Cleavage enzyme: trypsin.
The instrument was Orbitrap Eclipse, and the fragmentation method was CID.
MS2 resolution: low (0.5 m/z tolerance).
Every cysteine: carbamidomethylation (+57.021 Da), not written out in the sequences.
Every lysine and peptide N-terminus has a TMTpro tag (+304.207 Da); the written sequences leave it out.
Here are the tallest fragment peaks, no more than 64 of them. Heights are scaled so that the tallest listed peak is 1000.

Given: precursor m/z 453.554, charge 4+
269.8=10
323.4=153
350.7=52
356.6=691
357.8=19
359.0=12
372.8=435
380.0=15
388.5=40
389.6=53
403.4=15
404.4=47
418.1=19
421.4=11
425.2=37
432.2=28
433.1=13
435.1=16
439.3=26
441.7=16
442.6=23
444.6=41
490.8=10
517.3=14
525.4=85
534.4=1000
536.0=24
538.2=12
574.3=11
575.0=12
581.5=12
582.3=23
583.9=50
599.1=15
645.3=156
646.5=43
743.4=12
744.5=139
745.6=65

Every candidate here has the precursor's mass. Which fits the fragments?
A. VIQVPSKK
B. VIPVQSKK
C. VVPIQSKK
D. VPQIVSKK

A

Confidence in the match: 99%
Annotated peaks:
534.4 → y4 2+
356.6 → y4 3+
372.8 → b4 2+
645.3 → b3
323.4 → b3 2+
744.5 → b4
525.4 → y4-H2O 2+
745.6 → b4 isotope
583.9 → y5 2+
404.4 → b1
646.5 → b3 isotope
442.6 → y2 2+